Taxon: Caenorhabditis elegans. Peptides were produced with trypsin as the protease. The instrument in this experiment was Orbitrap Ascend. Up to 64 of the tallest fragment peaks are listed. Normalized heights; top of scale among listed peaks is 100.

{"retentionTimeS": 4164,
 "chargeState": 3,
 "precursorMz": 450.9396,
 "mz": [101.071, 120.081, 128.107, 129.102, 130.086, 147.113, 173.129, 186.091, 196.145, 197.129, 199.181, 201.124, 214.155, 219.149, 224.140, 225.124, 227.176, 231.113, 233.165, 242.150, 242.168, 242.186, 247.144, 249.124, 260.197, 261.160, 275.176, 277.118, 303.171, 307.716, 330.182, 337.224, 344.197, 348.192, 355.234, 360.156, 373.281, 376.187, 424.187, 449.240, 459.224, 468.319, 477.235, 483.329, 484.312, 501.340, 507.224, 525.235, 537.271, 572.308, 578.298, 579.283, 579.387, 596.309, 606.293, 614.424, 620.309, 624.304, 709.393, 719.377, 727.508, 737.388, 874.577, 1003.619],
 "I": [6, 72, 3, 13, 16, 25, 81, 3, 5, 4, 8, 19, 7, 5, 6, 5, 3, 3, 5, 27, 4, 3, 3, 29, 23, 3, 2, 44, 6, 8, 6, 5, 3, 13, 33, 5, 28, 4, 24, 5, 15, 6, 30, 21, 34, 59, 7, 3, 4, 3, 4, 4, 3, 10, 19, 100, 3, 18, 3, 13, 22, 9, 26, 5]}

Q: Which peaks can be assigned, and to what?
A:
m/z 147.113: y1
m/z 260.197: y2
m/z 373.281: y3
m/z 501.340: y4
m/z 614.424: y5
m/z 307.716: y5^2
m/z 727.508: y6
m/z 874.577: y7
m/z 1003.619: y8
m/z 201.124: b2
m/z 348.192: b3
m/z 477.235: b4
m/z 624.304: b5
m/z 737.388: b6
m/z 129.102: y1-H2O
m/z 130.086: y1-NH3
m/z 242.186: y2-H2O
m/z 483.329: y4-H2O
m/z 484.312: y4-NH3
m/z 330.182: b3-H2O
m/z 459.224: b4-H2O
m/z 606.293: b5-H2O
m/z 719.377: b6-H2O
m/z 173.129: a2
m/z 449.240: a4
m/z 596.309: a5
m/z 709.393: a6
m/z 199.181: LI-CO internal
m/z 214.155: IQ-CO internal
m/z 219.149: VF-CO internal
m/z 227.176: LI internal
m/z 233.165: FL-CO internal
m/z 242.150: IQ internal
m/z 247.144: VF internal
m/z 249.124: FE-CO internal
m/z 261.160: FL internal
m/z 277.118: FE internal
m/z 355.234: LIQ internal
m/z 376.187: VFE internal
m/z 424.187: FEF internal
m/z 468.319: LIQL internal
m/z 537.271: FEFL internal
m/z 101.071: immonium Q
m/z 120.081: immonium F

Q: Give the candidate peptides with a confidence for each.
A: TVFEFLIQLLK - 99%

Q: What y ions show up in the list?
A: y1, y2, y3, y4, y5, y6, y7 and y8.

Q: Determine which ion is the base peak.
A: Identity of m/z 614.424: y5 - the last 5 residues (IQLLK), charge 1+.